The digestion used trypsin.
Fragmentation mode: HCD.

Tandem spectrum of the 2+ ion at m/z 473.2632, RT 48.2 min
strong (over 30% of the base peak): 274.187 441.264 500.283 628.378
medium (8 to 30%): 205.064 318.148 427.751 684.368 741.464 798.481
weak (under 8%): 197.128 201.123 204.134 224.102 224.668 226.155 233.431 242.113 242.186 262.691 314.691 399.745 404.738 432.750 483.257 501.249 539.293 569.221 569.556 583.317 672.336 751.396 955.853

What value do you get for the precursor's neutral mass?
It comes to 944.512 Da, via (m/z − 1.00728) × 2.

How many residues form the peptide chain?
The peptide is 8 residues long.

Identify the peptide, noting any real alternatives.
M(ox)GLKPEVR
Probability correct: 0.99
Could also be: n/a

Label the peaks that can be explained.
205.06 b2
226.16 internal KP
242.19 internal LK
274.19 y2
314.69 y5^2
318.15 b3
399.75 y7^2
441.26 precursor-CH4SO^2
483.26 y4-NH3
500.28 y4
628.38 y5
672.34 b6
741.46 y6
798.48 y7

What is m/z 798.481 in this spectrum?
The m/z 798.481 peak is y7, meaning the last 7 residues (GLKPEVR), charge 1+.

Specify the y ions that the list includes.
y2, y4, y5, y6 and y7.

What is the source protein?
Alcohol dehydrogenase, zinc-containing (CT1275, Q8KCY2), residues 304 to 311.